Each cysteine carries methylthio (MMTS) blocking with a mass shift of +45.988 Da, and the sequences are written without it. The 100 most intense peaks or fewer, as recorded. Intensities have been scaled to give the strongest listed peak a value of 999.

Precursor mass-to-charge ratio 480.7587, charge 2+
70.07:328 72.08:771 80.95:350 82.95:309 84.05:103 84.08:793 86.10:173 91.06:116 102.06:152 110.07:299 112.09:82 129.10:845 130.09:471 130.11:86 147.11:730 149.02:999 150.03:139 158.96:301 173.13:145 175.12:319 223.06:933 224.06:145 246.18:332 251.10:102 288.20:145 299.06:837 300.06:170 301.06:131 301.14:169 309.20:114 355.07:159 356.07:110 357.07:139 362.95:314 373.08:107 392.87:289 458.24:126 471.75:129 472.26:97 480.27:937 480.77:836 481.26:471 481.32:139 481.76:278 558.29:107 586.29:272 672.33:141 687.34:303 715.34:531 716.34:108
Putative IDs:
  TRAEQEVK, 0.98
Modified residues: none
Molecular formula: C39H69N13O15
Calculated mass: 959.5036 Da
Precursor error: -0.8 ppm
Share of listed intensity explained: 37%
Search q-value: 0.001
Protein's organism: Homo sapiens
Order taken from the database: T1-E4
What each peak is: 72.08 = imm V | 84.05 = imm E-H2O | 84.08 = imm K-NH3 | 102.06 = imm E | 112.09 = imm R-NH3 | 129.10 = y1-H2O | 130.09 = y1-NH3 | 130.11 = y1-H2O 13C | 147.11 = y1 | 246.18 = y2 | 458.24 = b4 | 471.75 = parent-H2O(2+) | 472.26 = parent-H2O(2+) 13C | 586.29 = b5 | 687.34 = a6 | 715.34 = b6 | 716.34 = b6 13C

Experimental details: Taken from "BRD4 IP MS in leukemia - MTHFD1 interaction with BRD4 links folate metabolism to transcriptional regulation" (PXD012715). The sample was sourced from Homo sapiens. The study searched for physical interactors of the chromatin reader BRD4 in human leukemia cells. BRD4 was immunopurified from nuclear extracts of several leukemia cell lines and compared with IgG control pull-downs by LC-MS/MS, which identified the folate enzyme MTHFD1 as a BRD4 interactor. Sample details: material: nuclear extract of leukemia cells; extract: BRD4 immunopurification, on-bead digest. Cleavage enzyme: trypsin. Mass spectrometer Q Exactive, fragmentation HCD.